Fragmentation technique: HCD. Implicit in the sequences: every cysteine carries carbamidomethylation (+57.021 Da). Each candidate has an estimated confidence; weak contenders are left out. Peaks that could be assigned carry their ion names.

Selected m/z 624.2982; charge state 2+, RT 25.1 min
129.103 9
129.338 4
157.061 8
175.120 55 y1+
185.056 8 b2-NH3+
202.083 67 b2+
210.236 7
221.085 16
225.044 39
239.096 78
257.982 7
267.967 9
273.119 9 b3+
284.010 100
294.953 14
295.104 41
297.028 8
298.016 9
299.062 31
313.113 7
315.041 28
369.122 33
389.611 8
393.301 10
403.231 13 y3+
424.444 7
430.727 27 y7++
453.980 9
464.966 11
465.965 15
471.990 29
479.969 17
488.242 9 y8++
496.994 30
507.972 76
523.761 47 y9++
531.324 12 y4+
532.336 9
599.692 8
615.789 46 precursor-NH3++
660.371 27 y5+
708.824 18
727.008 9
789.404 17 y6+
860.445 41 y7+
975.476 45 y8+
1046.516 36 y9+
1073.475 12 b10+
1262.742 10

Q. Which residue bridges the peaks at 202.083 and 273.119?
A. The residue mass of alanine (A) is 71.037, which matches the gap of 71.036.

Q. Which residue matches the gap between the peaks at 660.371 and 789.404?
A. For a gap of 129.033, the match is glutamate (E), with residue mass 129.043.

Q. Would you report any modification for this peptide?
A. None.

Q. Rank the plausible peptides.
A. SNADAEEKLDR (99%)

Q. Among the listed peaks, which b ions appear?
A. b2, b3 and b10.